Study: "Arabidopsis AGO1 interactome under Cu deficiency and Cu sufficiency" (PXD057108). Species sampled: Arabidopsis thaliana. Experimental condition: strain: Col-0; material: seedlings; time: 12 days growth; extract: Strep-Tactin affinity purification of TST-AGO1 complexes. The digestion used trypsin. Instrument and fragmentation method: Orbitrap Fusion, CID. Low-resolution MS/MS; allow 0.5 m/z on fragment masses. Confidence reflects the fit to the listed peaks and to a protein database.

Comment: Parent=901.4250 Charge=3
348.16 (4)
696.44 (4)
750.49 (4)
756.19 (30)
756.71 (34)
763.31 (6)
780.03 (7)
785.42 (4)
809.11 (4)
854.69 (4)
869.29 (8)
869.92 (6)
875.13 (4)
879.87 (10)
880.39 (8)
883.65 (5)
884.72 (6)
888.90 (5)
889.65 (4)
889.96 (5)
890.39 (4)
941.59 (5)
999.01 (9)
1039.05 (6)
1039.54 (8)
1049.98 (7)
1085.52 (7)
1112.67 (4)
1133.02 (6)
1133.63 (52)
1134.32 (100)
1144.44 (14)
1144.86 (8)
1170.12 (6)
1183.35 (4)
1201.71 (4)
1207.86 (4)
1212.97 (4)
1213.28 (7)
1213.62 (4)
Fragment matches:
mz,ion
869.29,y15++
941.59,y17++
999.01,y18++
1133.63,y21++
756.19,y21+++
Plausible peptides:
* YDSAPATDGSGTALGWTVAWKNN[+0.9840]YR | 20%
* YDSAPATDGSGTALGWTVAWKN[+0.9840]NYR | 20%
Positional isomers that this scan does not fully resolve.
Neutral mass: 2701.253 Da